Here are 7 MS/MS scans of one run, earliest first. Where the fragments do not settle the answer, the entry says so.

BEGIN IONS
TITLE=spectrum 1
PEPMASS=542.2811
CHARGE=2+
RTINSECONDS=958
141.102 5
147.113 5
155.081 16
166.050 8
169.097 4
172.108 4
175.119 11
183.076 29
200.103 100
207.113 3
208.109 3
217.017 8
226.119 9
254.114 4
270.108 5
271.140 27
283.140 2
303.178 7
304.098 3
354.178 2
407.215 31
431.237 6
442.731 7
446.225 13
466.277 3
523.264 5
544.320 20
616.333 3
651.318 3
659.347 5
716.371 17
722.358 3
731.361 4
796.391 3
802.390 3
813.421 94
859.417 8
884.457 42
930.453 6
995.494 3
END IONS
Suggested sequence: AQAPGDLQGAR (99%)
Mods: none
Chemical formula: C44H74N16O16
Precursor error: +0.7 ppm
Order taken from the database: A1-Q2, G9-A10
Fragment assignments:
200.103 → b2
813.421 → y8
884.457 → y9
407.215 → y8^2+
183.076 → b2-NH3
271.140 → b3
544.320 → y5
716.371 → y7
155.081 → internal PG
175.119 → y1
226.119 → internal APG
442.731 → y9^2+
303.178 → y3
431.237 → y4
659.347 → y6
141.102 → internal AP-CO
270.108 → internal PGD
172.108 → a2
254.114 → b3-NH3
169.097 → internal AP
995.494 → y10-NH3
796.391 → y8-NH3
354.178 → internal QAPG

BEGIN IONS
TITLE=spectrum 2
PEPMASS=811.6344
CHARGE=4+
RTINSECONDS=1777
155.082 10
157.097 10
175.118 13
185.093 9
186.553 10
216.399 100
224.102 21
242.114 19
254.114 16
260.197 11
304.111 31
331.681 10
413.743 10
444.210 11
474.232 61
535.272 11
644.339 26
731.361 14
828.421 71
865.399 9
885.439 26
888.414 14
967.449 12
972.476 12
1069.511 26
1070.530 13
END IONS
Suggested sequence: GPSGP[Oxidation]P[Oxidation]GPDGNKGEP[Oxidation]GVVGAP[Oxidation]GTAGPSGPSGLP[Oxidation]GER (15%); alternatively GPSGPP[Oxidation]GP[Oxidation]DGNKGEP[Oxidation]GVVGAP[Oxidation]GTAGPSGPSGLP[Oxidation]GER (15%); alternatively another sequence or form (70%)
The peaks do not settle the modification site.
Fragment assignments for the leading candidate:
828.421 → y8
474.232 → y4
644.339 → y6
885.439 → y9
1069.511 → y11
224.102 → b3-H2O
242.114 → b3
731.361 → y7
888.414 → b20^2+
175.118 → y1
972.476 → y10
535.272 → y11^2+
157.097 → internal GV
155.082 → b2
185.093 → internal PS

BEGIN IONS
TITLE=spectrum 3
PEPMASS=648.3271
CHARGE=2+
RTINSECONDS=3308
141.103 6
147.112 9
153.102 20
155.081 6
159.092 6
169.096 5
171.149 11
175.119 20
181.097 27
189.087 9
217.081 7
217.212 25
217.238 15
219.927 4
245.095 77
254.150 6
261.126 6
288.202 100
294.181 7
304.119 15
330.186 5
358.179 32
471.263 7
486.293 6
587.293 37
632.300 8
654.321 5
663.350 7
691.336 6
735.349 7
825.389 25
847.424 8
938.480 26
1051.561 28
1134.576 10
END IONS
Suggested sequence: PM[Oxidation]ILGYW[Oxidation]DIR (40%); alternatively P[Oxidation]MILGYW[Oxidation]DIR (30%); alternatively another sequence or form (30%)
The peaks do not settle the modification site.
Fragment assignments for the leading candidate:
288.202 → y2
245.095 → b2
587.293 → y4-H2O
358.179 → b3
1051.561 → y8
181.097 → b2-CH4SO
938.480 → y7
825.389 → y6
175.119 → y1
294.181 → b3-CH4SO
471.263 → b4
159.092 → imm. W
261.126 → internal M[Oxidation]I
330.186 → a3

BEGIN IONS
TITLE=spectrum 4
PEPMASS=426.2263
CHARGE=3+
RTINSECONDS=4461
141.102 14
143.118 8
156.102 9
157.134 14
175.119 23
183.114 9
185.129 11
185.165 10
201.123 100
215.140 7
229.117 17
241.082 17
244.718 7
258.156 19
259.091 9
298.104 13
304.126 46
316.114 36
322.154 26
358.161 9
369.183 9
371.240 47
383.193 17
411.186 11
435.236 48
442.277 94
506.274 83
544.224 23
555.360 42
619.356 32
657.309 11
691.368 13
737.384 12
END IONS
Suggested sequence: DLEEGILALM[Oxidation]R at M+1 (99%)
Mods: oxidation on M10
Chemical formula: C54H94N14O19S
Order taken from the database: D1-L2, E4-G5
Fragment assignments:
201.123 → a2
442.277 → y4-CH4SO
506.274 → y4
435.236 → y3
371.240 → y3-CH4SO
555.360 → y5-CH4SO
316.114 → internal EEG
619.356 → y5
322.154 → y2
175.119 → y1
544.224 → b5
258.156 → y2-CH4SO
229.117 → b2
241.082 → internal EE-H2O
157.134 → internal LA-CO
298.104 → internal EEG-H2O
657.309 → b6
185.129 → internal LA
358.161 → b3
259.091 → internal EE

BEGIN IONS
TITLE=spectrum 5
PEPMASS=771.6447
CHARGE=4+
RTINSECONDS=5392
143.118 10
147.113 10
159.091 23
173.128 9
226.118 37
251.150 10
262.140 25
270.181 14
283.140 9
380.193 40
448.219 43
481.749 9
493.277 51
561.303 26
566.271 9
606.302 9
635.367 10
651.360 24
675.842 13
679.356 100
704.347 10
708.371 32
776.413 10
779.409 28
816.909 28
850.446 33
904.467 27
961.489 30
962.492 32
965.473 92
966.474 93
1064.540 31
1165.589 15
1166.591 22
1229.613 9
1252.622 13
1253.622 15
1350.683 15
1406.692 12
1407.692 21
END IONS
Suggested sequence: HEILQSHGQDAELSGTLSLVLTQC[Carbamidomethyl]C[Carbamidomethyl]KR at M+3 (80%); alternatively another sequence or form (20%)
Fragment assignments:
966.474 → y7 13C
965.473 → y7
493.277 → b4
380.193 → b3
708.371 → b6
1064.540 → y8
1407.692 → y25^2+
1165.589 → b22^2+
1229.613 → b23^2+
606.302 → b17^3+

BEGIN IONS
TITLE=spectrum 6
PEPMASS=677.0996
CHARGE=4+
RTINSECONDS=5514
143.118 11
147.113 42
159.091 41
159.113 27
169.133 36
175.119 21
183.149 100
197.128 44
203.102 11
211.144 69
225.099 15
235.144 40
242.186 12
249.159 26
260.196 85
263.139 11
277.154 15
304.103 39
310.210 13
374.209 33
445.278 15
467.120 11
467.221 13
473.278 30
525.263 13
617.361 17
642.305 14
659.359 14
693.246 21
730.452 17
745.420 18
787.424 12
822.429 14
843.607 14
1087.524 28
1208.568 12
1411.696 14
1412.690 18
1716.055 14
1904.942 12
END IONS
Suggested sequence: VPLYVSYVFHSPAGVGGWQHFDLK at M+2 (90%)
Mods: none
Chemical formula: C131H183N31O32
Order taken from the database: V1-P2, V5-Y7, V8-S11, P12-V15, G16-W18, H20-D22
Fragment assignments:
260.196 → y2
197.128 → b2
147.113 → y1
159.091 → imm. W
169.133 → a2
374.209 → internal PLY
473.278 → b4
1087.524 → y9
1412.690 → y13 13C
445.278 → a4
822.429 → b7
1411.696 → y13
659.359 → y5
310.210 → b3
787.424 → y6
242.186 → y2-H2O
263.139 → y6^3+

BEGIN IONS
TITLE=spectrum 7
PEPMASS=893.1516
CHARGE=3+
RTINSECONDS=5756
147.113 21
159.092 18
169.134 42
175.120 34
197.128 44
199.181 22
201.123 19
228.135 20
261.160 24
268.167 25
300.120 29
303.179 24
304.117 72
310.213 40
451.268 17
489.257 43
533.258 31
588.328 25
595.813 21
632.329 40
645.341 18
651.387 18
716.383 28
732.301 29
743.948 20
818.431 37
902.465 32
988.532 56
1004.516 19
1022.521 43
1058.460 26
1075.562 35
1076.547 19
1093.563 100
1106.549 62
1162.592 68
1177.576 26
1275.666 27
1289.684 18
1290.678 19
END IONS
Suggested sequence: AVDH[Carbamidomethyl]INTTIAPVLISSGLSVVEQEK (20%); alternatively [Carbamidomethyl]-AVDHINTTIAPVLISSGLSVVEQEK (15%); alternatively another sequence or form (65%)
The peaks do not settle the modification site.
Fragment assignments for the leading candidate:
1093.563 → b10
1162.592 → y11
988.532 → y9
197.128 → internal PV
1022.521 → b9
169.134 → internal PV-CO
310.213 → internal PVL
632.329 → y5
818.431 → y7
1075.562 → y10
533.258 → y4
1275.666 → y12
268.167 → internal APV
147.113 → y1
595.813 → b11^2+
228.135 → internal IN
1290.678 → b12 13C
201.123 → internal IS
1076.547 → b10-NH3
1004.516 → b9-H2O
645.341 → b12^2+
1289.684 → b12

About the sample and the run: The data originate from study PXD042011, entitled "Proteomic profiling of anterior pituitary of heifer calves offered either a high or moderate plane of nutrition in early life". Taxonomy: Bos taurus. Sample details: material: anterior pituitary; time: 21 weeks of age. The protease used was trypsin. These are HCD spectra acquired on Q Exactive HF.